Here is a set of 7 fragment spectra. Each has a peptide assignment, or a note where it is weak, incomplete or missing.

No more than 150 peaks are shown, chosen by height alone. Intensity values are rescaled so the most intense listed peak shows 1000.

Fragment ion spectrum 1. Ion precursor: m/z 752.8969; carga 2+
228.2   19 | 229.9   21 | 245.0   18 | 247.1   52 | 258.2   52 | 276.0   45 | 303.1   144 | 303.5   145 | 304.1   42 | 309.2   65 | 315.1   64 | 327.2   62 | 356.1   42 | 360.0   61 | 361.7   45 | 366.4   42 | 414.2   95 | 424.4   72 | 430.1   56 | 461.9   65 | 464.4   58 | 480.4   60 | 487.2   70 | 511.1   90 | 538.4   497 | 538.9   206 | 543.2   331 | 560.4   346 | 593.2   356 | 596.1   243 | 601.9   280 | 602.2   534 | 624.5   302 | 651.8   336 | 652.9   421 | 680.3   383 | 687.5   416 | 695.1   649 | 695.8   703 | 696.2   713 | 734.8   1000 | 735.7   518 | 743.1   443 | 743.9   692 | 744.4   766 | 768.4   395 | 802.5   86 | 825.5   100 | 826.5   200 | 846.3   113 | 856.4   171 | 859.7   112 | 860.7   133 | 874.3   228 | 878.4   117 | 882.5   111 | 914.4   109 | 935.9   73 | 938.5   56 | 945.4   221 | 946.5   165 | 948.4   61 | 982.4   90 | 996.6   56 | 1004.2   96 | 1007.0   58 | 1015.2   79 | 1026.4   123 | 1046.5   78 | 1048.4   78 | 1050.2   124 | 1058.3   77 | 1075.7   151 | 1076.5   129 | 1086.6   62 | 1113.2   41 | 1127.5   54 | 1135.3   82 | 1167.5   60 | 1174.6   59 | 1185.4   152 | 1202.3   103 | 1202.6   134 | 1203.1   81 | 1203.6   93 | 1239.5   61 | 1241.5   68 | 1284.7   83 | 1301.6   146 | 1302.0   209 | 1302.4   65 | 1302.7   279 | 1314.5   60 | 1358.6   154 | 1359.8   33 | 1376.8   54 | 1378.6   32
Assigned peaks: 303.1: y3, 560.4: y6, 825.5: y8, 938.5: y9, 1075.7: y10, 538.4: y10^2, 624.5: y12^2, 652.9: y13^2, 696.2: y14^2, 258.2: b3, 315.1: b4, 430.1: b5, 680.3: b7, 874.3: b8, 945.4: b9, 1202.6: b12, 601.9: b12^2, 1301.6: b13, 1358.6: b14, 856.4: b8-H2O, 1174.6: a12, 744.4: p-H2O^2, 946.5: b9 iso1, 1076.5: y10 iso1
First choice: LSGGDHIH(+57.02)AGTVVGK, 65%; LSGGDH(+57.02)IHAGTVVGK, 10%; something unlisted, 25%
The site of the modification is ambiguous.

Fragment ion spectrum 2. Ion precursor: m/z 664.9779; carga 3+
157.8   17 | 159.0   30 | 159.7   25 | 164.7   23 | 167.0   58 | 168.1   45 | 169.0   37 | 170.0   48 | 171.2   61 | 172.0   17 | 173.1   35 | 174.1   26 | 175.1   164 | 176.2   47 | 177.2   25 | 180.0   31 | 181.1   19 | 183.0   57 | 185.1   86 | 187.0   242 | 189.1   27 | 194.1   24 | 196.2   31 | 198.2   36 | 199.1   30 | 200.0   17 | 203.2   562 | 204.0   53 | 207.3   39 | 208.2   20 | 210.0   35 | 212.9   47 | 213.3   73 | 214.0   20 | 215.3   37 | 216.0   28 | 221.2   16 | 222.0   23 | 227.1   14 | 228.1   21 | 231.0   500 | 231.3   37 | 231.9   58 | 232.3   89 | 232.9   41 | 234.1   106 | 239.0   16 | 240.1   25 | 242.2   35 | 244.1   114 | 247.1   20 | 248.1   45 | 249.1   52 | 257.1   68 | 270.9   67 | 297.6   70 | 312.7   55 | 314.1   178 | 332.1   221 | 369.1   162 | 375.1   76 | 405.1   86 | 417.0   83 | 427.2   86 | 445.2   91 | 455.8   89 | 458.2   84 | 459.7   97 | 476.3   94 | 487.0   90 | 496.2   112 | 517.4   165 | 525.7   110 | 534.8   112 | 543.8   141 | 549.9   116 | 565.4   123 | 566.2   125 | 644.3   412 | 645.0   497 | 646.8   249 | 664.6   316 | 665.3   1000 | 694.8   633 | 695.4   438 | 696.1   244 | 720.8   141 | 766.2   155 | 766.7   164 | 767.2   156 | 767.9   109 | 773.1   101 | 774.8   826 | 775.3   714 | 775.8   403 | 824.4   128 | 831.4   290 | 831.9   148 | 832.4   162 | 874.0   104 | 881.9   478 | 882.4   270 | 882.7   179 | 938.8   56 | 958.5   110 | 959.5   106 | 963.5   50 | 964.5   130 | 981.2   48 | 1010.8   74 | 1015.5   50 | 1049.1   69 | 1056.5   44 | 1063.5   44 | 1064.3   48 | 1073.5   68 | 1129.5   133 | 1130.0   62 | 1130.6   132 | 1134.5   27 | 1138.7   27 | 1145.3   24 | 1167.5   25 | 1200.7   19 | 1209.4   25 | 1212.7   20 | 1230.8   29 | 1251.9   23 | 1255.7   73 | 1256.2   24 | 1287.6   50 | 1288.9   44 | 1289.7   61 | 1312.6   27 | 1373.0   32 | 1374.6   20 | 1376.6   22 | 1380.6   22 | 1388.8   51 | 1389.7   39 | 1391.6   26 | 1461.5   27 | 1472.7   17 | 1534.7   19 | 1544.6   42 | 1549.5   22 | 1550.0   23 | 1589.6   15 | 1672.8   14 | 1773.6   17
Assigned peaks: 175.1: y1, 187.0: y3^2, 244.1: y4^2, 958.5: y8, 1129.5: y10, 565.4: y10^2, 1287.6: y12, 644.3: y12^2, 1388.8: y13, 694.8: y13^2, 774.8: y14^2, 831.4: y15^2, 881.9: y16^2, 231.0: b2, 332.1: b3, 445.2: b4, 257.1: y2-NH3, 314.1: b3-H2O, 427.2: b4-H2O, 203.2: a2, 1389.7: y13 iso1
First choice: TETLC(+57.02)TGTGNYGH(+57.02)GNVVR, 70%; something unlisted, 30%

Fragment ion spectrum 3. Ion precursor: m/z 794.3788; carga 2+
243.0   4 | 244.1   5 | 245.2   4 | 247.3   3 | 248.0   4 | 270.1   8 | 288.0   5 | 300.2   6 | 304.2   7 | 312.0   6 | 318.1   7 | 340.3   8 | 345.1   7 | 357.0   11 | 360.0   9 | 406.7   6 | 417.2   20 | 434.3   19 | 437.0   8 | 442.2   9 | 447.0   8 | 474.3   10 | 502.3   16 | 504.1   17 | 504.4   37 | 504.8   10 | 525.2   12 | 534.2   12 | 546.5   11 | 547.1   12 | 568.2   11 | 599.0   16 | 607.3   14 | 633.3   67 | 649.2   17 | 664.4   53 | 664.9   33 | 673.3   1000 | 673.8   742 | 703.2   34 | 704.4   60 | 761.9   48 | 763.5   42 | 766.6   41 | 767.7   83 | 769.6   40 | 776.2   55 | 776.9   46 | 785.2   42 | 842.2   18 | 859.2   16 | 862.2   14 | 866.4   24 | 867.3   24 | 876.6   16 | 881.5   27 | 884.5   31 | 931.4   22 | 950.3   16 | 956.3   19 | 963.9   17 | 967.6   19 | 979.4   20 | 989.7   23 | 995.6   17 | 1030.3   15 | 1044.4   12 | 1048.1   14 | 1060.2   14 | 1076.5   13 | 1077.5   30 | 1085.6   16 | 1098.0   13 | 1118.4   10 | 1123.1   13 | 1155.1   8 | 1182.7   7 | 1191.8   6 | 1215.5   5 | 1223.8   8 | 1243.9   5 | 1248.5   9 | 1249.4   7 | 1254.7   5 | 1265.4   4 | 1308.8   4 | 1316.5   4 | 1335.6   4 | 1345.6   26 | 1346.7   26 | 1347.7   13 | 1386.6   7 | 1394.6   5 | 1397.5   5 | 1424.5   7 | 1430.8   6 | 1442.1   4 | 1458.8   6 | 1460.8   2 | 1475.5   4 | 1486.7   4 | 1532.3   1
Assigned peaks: 417.2: y3, 504.4: y4, 633.3: y5, 704.4: y6, 989.7: y8, 1345.6: y12, 673.3: y12^2, 884.5: b8, 664.4: y12-H2O^2, 767.7: b7-H2O, 866.4: b8-H2O, 1346.7: y12 iso1
First choice: ELPGDSE(+57.02)VAESLER, 75%; something unlisted, 25%

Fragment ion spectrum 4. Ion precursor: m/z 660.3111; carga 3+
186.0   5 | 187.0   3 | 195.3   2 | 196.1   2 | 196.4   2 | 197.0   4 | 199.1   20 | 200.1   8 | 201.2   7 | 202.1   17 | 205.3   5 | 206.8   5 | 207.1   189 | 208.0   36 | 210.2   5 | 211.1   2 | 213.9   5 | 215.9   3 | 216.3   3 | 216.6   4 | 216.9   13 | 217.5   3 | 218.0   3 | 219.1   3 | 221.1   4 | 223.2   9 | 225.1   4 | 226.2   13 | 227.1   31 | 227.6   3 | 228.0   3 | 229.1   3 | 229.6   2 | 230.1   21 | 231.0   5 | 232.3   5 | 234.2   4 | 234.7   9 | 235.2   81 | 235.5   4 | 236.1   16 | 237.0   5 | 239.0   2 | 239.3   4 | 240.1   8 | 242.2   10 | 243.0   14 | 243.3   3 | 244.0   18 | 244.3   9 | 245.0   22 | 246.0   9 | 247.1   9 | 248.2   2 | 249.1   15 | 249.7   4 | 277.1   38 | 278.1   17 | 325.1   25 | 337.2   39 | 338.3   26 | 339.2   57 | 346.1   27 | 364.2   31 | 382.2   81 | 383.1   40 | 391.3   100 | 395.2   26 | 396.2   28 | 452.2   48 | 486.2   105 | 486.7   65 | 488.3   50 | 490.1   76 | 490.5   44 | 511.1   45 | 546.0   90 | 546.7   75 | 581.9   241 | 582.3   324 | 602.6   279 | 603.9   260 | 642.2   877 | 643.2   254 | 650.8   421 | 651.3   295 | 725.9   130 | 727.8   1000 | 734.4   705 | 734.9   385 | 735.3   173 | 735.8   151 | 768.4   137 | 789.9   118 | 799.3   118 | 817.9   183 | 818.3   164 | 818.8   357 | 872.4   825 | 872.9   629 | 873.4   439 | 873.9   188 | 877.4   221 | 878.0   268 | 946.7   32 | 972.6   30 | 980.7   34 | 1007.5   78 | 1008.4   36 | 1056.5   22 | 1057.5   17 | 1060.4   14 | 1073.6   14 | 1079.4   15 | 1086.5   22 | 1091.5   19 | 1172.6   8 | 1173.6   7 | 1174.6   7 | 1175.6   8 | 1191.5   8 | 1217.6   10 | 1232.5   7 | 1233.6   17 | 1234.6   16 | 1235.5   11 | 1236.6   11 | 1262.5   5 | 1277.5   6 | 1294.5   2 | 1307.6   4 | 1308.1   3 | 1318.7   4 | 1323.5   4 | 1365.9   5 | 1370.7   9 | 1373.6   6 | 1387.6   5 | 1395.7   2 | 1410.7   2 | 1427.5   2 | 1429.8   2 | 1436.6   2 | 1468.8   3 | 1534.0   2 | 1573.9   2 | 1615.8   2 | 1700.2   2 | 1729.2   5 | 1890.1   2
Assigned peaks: 391.3: y3, 486.2: y8^2, 1086.5: y9, 734.4: y12^2, 490.1: y12^3, 799.3: y13^2, 872.4: y14^2, 582.3: y14^3, 235.2: b2, 382.2: b3, 511.1: b4, 1007.5: b8, 789.9: y13-H2O^2, 364.2: b3-H2O, 207.1: a2, 1008.4: b8 iso1
First choice: SFFEPHFDHEKGEMLK as its M+1 isotope, 90%
Matched intensity: 26% | Backbone bonds with an ion: 6 of 15 | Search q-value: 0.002

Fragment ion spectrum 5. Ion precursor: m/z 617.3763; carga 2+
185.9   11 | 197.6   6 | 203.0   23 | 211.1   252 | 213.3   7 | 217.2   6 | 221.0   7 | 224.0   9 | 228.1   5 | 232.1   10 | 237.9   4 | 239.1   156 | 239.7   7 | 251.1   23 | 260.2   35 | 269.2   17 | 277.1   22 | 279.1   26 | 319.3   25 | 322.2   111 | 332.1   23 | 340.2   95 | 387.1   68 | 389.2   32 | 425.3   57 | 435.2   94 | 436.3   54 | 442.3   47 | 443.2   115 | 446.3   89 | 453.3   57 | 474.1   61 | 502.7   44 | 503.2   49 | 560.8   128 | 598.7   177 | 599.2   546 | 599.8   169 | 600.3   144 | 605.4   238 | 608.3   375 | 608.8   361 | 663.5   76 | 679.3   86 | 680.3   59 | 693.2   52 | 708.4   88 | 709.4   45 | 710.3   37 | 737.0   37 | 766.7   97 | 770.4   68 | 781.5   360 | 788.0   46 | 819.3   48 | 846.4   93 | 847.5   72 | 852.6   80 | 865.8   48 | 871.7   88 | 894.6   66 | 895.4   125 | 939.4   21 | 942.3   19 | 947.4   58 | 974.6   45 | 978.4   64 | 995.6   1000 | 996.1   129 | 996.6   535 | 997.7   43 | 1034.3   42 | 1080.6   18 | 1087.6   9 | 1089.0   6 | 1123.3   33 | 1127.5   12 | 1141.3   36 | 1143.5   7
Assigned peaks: 260.2: y2, 446.3: y4, 781.5: y7, 894.6: y8, 995.6: y9, 239.1: b2, 340.2: b3, 453.3: b4, 974.6: b9, 1087.6: b10, 322.2: b3-H2O, 435.2: b4-H2O, 770.4: b7-H2O, 211.1: a2, 425.3: a4, 608.3: p-H2O^2
First choice: (+26.02)-IVTITSFSVIK, 30%; something unlisted, 70%

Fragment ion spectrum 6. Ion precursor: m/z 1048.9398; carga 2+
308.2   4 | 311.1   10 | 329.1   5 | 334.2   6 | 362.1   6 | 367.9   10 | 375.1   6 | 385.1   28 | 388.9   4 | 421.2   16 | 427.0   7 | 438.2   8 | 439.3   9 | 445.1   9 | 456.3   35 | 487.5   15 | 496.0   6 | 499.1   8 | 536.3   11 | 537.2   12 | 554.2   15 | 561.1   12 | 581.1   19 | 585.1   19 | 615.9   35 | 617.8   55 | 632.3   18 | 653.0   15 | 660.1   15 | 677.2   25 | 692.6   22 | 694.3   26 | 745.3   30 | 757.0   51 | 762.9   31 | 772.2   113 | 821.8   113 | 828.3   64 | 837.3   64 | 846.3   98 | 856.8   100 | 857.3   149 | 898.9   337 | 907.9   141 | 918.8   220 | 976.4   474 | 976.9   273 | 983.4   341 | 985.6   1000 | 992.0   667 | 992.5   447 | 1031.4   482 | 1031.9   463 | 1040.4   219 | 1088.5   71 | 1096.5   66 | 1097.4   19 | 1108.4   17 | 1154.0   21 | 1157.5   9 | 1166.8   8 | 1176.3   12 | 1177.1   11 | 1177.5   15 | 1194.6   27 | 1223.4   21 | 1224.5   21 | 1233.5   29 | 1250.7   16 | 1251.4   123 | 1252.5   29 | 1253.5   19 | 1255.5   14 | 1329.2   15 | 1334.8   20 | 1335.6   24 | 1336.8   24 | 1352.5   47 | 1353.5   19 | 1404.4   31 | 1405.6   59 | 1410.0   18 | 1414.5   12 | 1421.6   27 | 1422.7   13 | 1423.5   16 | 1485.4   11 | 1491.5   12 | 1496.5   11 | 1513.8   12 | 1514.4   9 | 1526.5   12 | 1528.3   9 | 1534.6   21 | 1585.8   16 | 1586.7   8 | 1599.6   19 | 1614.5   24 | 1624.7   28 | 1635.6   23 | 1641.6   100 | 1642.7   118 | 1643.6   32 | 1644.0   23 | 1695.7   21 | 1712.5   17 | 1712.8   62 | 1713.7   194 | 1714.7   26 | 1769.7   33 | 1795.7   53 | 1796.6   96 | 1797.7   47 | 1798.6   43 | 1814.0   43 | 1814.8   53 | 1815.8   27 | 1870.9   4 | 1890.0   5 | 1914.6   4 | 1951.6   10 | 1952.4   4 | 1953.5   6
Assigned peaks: 385.1: y3, 456.3: y4, 745.3: y6, 846.3: y7, 1096.5: y9, 1404.4: y11, 1088.5: b8, 1251.4: b9, 1352.5: b10, 1641.6: b12, 821.8: b12^2, 1712.8: b13, 857.3: b13^2, 828.3: y7-H2O, 992.5: y8-NH3, 983.4: b7-H2O, 1233.5: b9-H2O, 1335.6: b10-NH3, 1624.7: b12-NH3, 1695.7: b13-NH3, 1795.7: b14-H2O, 1796.6: b14-NH3, 1097.4: y9 iso1, 1252.5: b9 iso1, 1336.8: b10-NH3 iso1, 1353.5: b10 iso1, 1642.7: b12 iso1, 1797.7: b14-NH3 iso1
First choice: DEYERH(+57.02)NSYTC(+57.02)EATHK, 60%; DE(+57.02)YERHNSYTC(+57.02)EATHK, 5%; something unlisted, 35%
The site of the modification is ambiguous.

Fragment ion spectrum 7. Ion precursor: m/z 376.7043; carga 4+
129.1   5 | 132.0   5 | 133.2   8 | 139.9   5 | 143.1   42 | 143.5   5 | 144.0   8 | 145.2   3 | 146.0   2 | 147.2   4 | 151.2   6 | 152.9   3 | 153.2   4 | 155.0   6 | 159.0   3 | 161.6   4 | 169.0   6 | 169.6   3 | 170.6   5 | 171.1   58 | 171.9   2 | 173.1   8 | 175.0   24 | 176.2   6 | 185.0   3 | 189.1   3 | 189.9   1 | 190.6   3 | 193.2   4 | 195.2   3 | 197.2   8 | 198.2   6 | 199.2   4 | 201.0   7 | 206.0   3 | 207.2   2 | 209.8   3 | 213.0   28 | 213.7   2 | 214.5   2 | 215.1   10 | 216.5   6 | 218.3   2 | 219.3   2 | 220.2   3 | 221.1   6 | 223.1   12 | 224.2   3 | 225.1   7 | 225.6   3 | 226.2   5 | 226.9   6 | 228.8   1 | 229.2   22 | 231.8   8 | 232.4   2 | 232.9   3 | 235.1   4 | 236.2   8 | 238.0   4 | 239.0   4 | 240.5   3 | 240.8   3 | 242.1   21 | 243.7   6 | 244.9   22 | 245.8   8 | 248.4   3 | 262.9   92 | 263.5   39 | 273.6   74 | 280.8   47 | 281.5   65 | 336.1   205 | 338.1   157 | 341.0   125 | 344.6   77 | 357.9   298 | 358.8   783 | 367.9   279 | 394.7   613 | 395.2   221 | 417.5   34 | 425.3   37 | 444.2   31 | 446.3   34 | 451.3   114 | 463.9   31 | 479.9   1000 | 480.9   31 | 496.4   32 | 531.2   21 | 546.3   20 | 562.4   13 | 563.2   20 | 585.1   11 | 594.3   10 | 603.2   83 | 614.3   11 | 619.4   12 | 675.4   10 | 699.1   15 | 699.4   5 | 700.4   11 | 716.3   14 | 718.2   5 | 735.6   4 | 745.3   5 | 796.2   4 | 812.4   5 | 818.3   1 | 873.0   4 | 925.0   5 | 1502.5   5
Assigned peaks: 175.0: y1, 425.3: y3, 213.0: y3^2, 281.5: y4^2, 338.1: y5^2, 394.7: y6^2, 451.3: y7^2, 479.9: y8^2, 546.3: b4, 273.6: b4^2, 603.2: b5, 358.8: b6^2, 444.2: b11^3, 531.2: b9-H2O^2
First choice: C(+57.02)RDNGLLLHIHR, 99%
Mass error: -0.5 ppm | Matched intensity: 59% | Backbone bonds with an ion: 7 of 11 | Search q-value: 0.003

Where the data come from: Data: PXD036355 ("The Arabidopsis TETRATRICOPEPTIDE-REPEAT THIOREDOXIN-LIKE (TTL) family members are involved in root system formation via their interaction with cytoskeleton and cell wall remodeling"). Sampled organism(s): Arabidopsis thaliana. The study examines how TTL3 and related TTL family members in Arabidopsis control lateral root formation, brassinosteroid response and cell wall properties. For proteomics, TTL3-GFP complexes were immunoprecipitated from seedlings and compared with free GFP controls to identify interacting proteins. The protease here was trypsin. The spectra were recorded on Orbitrap Fusion. Expect fragment mass errors of up to 0.5 m/z.